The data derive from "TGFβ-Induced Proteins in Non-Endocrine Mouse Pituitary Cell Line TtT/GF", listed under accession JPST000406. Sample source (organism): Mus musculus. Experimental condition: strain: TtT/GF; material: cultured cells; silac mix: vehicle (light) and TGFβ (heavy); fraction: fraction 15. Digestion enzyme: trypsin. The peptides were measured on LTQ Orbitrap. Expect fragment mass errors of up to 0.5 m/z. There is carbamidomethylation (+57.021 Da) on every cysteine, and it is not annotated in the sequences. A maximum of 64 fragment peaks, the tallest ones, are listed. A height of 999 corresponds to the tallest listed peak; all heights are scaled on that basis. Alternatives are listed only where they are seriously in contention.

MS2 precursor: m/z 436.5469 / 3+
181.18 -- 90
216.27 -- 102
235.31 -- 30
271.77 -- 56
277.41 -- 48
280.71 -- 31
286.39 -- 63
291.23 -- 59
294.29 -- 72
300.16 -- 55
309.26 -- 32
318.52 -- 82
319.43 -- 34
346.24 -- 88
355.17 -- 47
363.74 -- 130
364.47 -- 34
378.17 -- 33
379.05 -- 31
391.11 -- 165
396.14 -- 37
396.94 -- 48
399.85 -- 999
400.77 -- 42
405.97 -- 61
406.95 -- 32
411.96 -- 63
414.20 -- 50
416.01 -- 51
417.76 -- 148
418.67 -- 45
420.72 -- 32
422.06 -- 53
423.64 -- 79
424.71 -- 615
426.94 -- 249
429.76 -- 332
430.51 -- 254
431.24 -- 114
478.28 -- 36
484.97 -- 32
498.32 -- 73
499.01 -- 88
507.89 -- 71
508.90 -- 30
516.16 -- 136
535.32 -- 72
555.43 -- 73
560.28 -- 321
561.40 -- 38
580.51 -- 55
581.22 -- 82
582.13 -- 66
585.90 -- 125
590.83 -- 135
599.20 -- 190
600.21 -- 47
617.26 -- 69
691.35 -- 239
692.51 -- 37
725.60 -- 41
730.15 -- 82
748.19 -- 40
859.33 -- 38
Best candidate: HTNYTMEHIR(+6.02) (weak, 50%); alternatively HTNYTMEHLR(+6.02) (weak, 50%)
The I/L forms fit the peaks equally well.
Measured neutral mass: 1306.619 Da
Ions assigned (top candidate): y1 181.18; y3++ 216.27; y2 294.29; b5++ 309.26; y5++ 346.24; y9+++ 391.11; y3-NH3 414.20; y3 431.24; y7++ 478.28; b4 516.16; y8++ 535.32; y4 560.28; y4 isotope 561.40; y9++ 585.90; b5-H2O 599.20; b5 617.26; y5 691.35; y5 isotope 692.51; b6 748.19; b7-H2O 859.33